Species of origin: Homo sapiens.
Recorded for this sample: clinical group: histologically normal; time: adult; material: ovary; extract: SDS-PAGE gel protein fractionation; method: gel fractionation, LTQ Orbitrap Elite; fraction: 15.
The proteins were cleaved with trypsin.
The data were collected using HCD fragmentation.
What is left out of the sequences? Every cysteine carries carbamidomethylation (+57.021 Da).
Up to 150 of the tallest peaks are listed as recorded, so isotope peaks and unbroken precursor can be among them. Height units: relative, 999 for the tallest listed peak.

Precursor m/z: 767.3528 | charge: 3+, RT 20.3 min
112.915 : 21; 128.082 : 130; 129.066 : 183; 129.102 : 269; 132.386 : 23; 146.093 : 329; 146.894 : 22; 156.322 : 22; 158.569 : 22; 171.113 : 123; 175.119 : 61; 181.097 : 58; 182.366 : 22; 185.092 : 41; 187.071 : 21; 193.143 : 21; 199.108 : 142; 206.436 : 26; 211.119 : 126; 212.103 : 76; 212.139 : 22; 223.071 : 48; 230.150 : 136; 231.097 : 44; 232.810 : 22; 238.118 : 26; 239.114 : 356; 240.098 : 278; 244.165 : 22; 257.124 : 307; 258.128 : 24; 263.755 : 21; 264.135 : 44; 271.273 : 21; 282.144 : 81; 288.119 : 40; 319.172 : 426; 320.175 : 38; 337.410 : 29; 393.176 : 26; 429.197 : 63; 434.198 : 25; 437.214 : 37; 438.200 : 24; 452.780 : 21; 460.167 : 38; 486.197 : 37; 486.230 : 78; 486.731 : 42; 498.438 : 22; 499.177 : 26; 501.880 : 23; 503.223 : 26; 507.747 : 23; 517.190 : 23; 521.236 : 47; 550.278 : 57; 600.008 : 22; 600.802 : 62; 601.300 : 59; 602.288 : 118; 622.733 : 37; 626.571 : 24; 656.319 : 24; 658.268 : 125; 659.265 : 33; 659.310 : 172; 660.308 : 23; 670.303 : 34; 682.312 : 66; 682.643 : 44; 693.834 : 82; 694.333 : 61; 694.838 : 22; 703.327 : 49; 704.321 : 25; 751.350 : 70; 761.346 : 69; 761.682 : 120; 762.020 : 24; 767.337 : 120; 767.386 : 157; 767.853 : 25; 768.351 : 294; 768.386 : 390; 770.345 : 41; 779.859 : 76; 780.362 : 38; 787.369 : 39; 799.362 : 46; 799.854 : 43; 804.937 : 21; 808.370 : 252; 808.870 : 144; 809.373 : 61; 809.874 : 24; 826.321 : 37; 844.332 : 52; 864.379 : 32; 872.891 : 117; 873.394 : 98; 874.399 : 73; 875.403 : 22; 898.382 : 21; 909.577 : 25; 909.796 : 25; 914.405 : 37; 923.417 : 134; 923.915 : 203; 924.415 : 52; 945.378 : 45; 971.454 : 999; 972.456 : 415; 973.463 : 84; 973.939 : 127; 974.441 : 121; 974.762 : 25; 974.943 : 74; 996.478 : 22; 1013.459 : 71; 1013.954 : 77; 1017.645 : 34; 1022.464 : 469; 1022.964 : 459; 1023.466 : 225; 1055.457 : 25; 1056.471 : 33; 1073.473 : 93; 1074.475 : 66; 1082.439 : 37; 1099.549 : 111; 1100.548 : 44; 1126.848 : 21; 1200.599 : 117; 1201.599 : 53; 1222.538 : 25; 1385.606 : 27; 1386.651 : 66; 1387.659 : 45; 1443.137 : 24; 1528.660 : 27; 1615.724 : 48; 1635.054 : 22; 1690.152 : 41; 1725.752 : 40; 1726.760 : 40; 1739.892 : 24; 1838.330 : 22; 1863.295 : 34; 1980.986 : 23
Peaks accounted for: 171.113: int PT-CO, 175.119: y1, 181.097: int PT-H2O, 185.092: int PS, 187.071: int EG, 199.108: int PT, 212.139: int TK-H2O, 230.150: int TK, 231.097: int TE, 239.114: b2-H2O, 240.098: b2-NH3, 257.124: b2, 258.128: b2 13C, 288.119: int TEG, 319.172: y3, 320.175: y3 13C, 429.197: int PTTE, 434.198: y4, 437.214: b4-H2O, 438.200: b4-NH3, 486.230: y10²⁺, 486.731: y10²⁺ 13C, 550.278: y11²⁺, 600.802: y12²⁺, 601.300: y12²⁺ 13C, 602.288: y6, 656.319: y13-H2O²⁺, 659.310: y7, 660.308: y7 13C, 693.834: y14²⁺, 694.333: y14²⁺ 13C, 694.838: y14²⁺ 13C2, 751.350: y15²⁺, 761.346: precursor-H2O³⁺, 761.682: precursor-NH3³⁺, 762.020: precursor-NH3³⁺ 13C, 770.345: y8-NH3, 779.859: y16²⁺, 780.362: y16²⁺ 13C, 787.369: y8, 799.362: b8, 808.370: y17²⁺, 808.870: y17²⁺ 13C, 809.373: y17²⁺ 13C2, 809.874: y17²⁺ 13C3, 864.379: y18-NH3²⁺, 872.891: y18²⁺, 873.394: y18²⁺ 13C, 914.405: y19-H2O²⁺, 923.417: y19²⁺, 923.915: y19²⁺ 13C, 924.415: y19²⁺ 13C2, 971.454: y10, 972.456: y10 13C, 973.463: y10 13C2, 973.939: y20²⁺, 974.441: y20²⁺ 13C, 974.943: y20²⁺ 13C2, 1013.459: y21-H2O²⁺, 1013.954: y21-H2O²⁺ 13C, 1022.464: y21²⁺, 1022.964: y21²⁺ 13C, 1023.466: y21²⁺ 13C2, 1082.439: b11-H2O, 1099.549: y11, 1100.548: y11 13C, 1200.599: y12, 1201.599: y12 13C, 1386.651: y14, 1387.659: y14 13C, 1615.724: y17
Proposed peptides: {"QQPTTEGGDGETKPSQGPADGSR": 0.99}
Modifications: none
Calculated monoisotopic mass: 2299.0313 Da
Precursor error: +2.3 ppm
Cleavages seen: 17 of 22
Source protein: Y-box-binding protein 2 (YBX2, Q9Y2T7)
Taxon: Homo sapiens
Observed mass: 2299.037 Da
Order not fixed by the main ion series: G10-E11, P14-S15, P18-A19, G21-S22